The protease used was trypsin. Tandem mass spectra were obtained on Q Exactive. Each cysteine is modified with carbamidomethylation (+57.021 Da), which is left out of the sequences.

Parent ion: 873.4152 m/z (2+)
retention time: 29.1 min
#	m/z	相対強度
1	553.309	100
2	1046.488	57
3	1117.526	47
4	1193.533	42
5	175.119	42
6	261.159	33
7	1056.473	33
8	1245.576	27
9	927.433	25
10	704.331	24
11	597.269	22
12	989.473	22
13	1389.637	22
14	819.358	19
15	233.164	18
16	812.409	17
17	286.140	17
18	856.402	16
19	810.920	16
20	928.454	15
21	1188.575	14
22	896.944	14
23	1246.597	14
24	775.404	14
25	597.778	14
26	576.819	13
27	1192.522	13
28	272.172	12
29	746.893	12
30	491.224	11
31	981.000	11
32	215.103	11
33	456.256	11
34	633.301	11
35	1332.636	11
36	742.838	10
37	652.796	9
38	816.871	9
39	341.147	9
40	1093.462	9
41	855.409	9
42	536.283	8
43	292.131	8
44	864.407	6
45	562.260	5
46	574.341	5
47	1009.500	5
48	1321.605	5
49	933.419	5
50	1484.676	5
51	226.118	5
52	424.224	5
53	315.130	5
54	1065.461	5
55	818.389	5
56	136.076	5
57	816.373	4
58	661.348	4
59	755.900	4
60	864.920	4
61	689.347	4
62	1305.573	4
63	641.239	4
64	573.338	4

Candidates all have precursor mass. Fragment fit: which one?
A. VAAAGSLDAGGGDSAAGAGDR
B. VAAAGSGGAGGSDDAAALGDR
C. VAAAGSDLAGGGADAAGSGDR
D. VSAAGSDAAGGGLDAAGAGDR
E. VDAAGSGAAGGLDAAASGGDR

The answer is E, VDAAGSGAAGGLDAAASGGDR.

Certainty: 0.90
Fragment ions: {"y(1)": 175.119, "y(5)": 491.224, "y(6)": 562.260, "y(7)": 633.301, "y(8)": 704.331, "y(9)": 819.358, "y(11)": 989.473, "y(12)": 1046.488, "y(13)": 1117.526, "y(14)": 1188.575, "y(15)": 1245.576, "y(16)": 1332.636, "y(17)": 1389.637, "b(2)": 215.103, "b(3)": 286.140, "prec-H2O²⁺": 864.407, "internal DAAG": 315.130}
Probably mixed in: IFYQHEDCVPPSPR [z=2] - b(2) 261.159, y(2) 272.172, b(3) 424.224, y(4) 456.256, y(5) 553.309, b(5) 689.347, y(7) 812.409, b(6) 818.389, y(8) 927.433, b(7) 933.419, y(10) 1193.533, y(11) 1321.605